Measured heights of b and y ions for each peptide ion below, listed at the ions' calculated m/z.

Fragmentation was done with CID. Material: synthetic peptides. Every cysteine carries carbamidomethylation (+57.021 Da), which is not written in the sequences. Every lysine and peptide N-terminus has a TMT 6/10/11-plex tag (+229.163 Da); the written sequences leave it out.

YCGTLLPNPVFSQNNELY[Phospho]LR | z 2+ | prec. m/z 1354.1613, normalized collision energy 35
mz=393.234 int=10 b1
mz=531.233 int=40 y3
mz=553.264 int=50 b2
mz=610.286 int=50 b3
mz=644.317 int=60 y4
mz=682.306 int=20 y10^2
mz=711.333 int=190 b4
mz=773.359 int=20 y5
mz=780.366 int=40 y12^2
mz=824.417 int=519 b5
mz=885.914 int=10 y14^2
mz=887.402 int=50 y6
mz=937.501 int=999 b6
mz=942.456 int=10 y15^2
mz=998.998 int=40 y16^2
mz=1001.445 int=110 y7
mz=1034.554 int=30 b7
mz=1078.033 int=40 y18^2
mz=1129.504 int=20 y8
mz=1148.597 int=310 b8
mz=1158.048 int=30 y19^2
mz=1216.536 int=230 y9
mz=1245.650 int=60 b9
mz=1344.718 int=20 b10
mz=1363.604 int=90 y10
mz=1462.673 int=70 y11
mz=1491.787 int=140 b11
mz=1559.725 int=290 y12
mz=1578.819 int=50 b12
mz=1673.768 int=140 y13
mz=1706.877 int=30 b13
mz=1770.821 int=569 y14
mz=1820.920 int=30 b14
mz=1883.905 int=130 y15
mz=1934.963 int=20 b15
mz=1996.989 int=30 y16

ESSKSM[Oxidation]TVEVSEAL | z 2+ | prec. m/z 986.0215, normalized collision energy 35
mz=359.213 int=40 b1
mz=446.245 int=10 b2
mz=613.329 int=50 b7^2
mz=647.325 int=20 y6
mz=662.863 int=150 b8^2
mz=727.384 int=539 b9^2
mz=763.403 int=20 y12^2
mz=776.918 int=619 b10^2
mz=820.434 int=230 b11^2
mz=884.956 int=999 b12^2
mz=890.535 int=60 b4
mz=920.474 int=849 b13^2
mz=1124.602 int=30 b6
mz=1225.650 int=20 b7
mz=1324.718 int=90 b8
mz=1438.766 int=10 y11
mz=1453.761 int=40 b9
mz=1525.798 int=10 y12
mz=1552.829 int=30 b10
mz=1612.830 int=50 y13

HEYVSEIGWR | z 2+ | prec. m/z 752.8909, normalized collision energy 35
mz=330.677 int=80 y5^2
mz=367.229 int=420 b1
mz=374.193 int=20 y6^2
mz=418.220 int=100 y3
mz=423.221 int=20 b5^2
mz=487.743 int=140 b6^2
mz=496.272 int=559 b2
mz=505.259 int=60 y8^2
mz=531.304 int=999 y4
mz=544.285 int=140 b7^2
mz=569.780 int=60 y9^2
mz=572.795 int=140 b8^2
mz=659.335 int=539 b3
mz=660.346 int=240 y5
mz=665.835 int=100 b9^2
mz=747.378 int=80 y6
mz=758.403 int=160 b4
mz=845.435 int=260 b5
mz=846.447 int=440 y7
mz=974.478 int=919 b6
mz=1009.510 int=959 y8
mz=1087.562 int=320 b7
mz=1138.553 int=799 y9
mz=1144.584 int=320 b8
mz=1330.663 int=240 b9

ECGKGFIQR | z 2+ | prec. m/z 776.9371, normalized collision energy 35
mz=303.178 int=90 y2
mz=359.213 int=180 b1
mz=416.262 int=70 y3
mz=467.265 int=80 b4^2
mz=489.308 int=50 y6^2
mz=495.776 int=30 b5^2
mz=517.819 int=60 y7^2
mz=519.243 int=100 b2
mz=563.330 int=90 y4
mz=569.310 int=280 b6^2
mz=576.265 int=70 b3
mz=597.834 int=999 y8^2
mz=620.352 int=380 y5
mz=625.852 int=420 b7^2
mz=689.881 int=619 b8^2
mz=933.523 int=170 b4
mz=977.609 int=50 y6
mz=990.544 int=70 b5
mz=1034.631 int=160 y7
mz=1137.613 int=170 b6
mz=1194.661 int=260 y8
mz=1250.697 int=150 b7
mz=1378.755 int=509 b8